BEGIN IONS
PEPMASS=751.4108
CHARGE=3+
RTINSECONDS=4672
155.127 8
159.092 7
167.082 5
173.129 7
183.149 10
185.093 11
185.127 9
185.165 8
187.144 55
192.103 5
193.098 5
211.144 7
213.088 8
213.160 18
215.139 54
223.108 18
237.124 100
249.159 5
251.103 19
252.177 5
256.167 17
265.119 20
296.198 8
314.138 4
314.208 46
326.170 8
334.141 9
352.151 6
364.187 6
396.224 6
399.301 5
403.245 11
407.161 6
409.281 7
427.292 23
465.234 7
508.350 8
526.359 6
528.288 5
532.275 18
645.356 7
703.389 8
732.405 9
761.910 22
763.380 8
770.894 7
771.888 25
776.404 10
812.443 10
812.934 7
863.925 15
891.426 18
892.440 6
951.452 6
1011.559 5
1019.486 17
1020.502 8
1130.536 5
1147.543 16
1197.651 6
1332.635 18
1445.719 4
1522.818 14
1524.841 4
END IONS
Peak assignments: 185.127 (y1 +R[Label:13C(6)15N(4)]) | 256.167 (y2 +A) | 532.275 (y4 +FE) | 645.356 (y5 +I) | 776.404 (y6 +M) | 891.426 (y7 +D) | 1019.486 (y8 +Q) | 1147.543 (y9 +Q) | 1332.635 (y11 +GQ) | 1445.719 (y12 +L) | 771.888 (y13^2+ +P) | 863.925 (y15^2+ +PS) | 215.139 (b2 +TI) | 314.208 (b3 +V) | 427.292 (b4 +L) | 526.359 (b5 +V) | 763.380 (y13-NH3^2+) | 296.198 (b3-H2O) | 409.281 (b4-H2O) | 508.350 (b5-H2O) | 187.144 (a2) | 167.082 (internal-PS-H2O) | 183.149 (internal-PL-CO) | 185.093 (internal-PS) | 185.165 (internal-IV-CO) | 211.144 (internal-PL) | 213.160 (internal-IV) | 396.224 (internal-PLGQ)
Suggested sequence: TIVLVPSPLGQQQDMIFEAR[Label:13C(6)15N(4)]
P(correct): 0.90
Calculated mass: 2251.1910 Da
Precursor error: +8.7 ppm
Matched intensity: 54%
Cleavages seen: 15 of 19
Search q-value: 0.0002
Protein's organism: Homo sapiens
Observed mass: 2251.211 Da

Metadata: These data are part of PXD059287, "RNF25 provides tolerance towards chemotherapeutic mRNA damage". The sample is from Homo sapiens. Conditions of this sample: strain: HAP1; material: cells; dose: 5 µM; time: 4 hours; extract: diGly (ubiquitin remnant) peptide enrichment. Proteins were proteolysed with trypsin. Which instrument and fragmentation? Q Exactive Plus and HCD.